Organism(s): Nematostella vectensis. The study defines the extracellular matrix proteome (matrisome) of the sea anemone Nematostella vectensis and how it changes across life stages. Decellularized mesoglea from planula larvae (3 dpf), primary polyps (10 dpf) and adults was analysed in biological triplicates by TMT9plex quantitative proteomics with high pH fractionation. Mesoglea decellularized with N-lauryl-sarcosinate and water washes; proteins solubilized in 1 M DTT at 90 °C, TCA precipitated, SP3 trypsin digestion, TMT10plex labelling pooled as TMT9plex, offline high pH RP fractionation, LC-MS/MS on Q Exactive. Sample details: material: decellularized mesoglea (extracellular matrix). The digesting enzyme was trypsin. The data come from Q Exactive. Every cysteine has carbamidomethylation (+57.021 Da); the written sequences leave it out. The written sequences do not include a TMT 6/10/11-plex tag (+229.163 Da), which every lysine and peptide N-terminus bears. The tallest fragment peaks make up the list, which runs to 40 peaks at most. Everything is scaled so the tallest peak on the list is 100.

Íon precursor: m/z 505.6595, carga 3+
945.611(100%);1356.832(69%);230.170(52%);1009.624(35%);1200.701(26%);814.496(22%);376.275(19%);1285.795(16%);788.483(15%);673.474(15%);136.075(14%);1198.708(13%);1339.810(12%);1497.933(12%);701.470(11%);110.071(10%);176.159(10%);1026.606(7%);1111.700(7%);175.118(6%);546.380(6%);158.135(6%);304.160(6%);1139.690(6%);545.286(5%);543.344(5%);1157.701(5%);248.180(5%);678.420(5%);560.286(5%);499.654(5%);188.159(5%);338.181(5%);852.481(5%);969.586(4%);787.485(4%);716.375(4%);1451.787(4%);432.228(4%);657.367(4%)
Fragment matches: y1 (376.275), y3 (546.380), y6 (814.496), b3 (701.470), b6 (969.586), b7 (1026.606), b8 (1139.690), a3 (673.474), a8 (1111.700), precursor-H2O^3 (499.654), intact tag (230.170)
Putative IDs:
1. GGKPGNGIK (confidence 98%)
Mods: only the fixed ones
Elemental formula: C59[13C]12H122N15[15N]3O17
Theoretical neutral mass: 1513.9549 Da
Precursor mass error: +1.2 ppm
Cleavages seen: 4 of 8
Source protein: Isoleucine--tRNA ligase, cytoplasmic (NEMVEDRAFT_v1g168885, A7SCA3)
Precursor neutral mass: 1513.957 Da
Residues whose order the peaks leave open: G1-K3, P4-N6